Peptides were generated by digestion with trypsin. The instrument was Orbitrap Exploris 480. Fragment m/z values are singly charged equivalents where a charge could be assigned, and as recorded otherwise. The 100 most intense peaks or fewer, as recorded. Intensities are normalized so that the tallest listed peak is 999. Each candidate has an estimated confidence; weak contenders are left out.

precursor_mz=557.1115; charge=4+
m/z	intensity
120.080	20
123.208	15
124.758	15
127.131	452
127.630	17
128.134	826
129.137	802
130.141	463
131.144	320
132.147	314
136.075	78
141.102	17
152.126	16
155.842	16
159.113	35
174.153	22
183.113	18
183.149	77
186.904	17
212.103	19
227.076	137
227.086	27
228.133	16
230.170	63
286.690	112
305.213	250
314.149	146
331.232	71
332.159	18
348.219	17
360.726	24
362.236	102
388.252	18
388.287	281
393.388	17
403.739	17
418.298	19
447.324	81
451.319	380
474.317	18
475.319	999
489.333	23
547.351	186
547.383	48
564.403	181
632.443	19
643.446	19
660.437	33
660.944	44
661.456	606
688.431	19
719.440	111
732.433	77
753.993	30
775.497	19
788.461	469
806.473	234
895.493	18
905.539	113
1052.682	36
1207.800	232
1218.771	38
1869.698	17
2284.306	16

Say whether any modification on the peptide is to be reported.
Yes, specifically a TMTpro tag on the N-terminus, a TMTpro tag on K9 and a TMTpro tag on K12.

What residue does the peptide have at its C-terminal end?
K = lysine.

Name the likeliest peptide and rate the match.
[+304.2071]-GLPFSVLNK[+304.2071]PLK[+304.2071], probability 99%

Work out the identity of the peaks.
y1+ = 451.319, y2+ = 564.403, y3+ = 661.456, y3++ = 331.232, y4++ = 547.383, y5+ = 1207.800, y6++ = 660.944, y8++ = 753.993, b1+ = 362.236, b2+ = 475.319, b4+ = 719.440, b5+ = 806.473, b6+ = 905.539, y3-H2O+ = 643.446, b5-H2O+ = 788.461, a2+ = 447.324, int. LN = 228.133, int. PFS-H2O = 314.149, int. PFS = 332.159, int. NK[+304.2071] = 547.351, int. LNK[+304.2071] = 660.437, F immonium = 120.080, whole tag = 305.213, reporter ion = 127.131, reporter ion = 128.134, reporter ion = 129.137, reporter ion = 130.141, reporter ion = 131.144, reporter ion = 132.147

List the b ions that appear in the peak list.
b1, b2, b4, b5 and b6.

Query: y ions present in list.
y1, y2, y3, y4, y5, y6 and y8.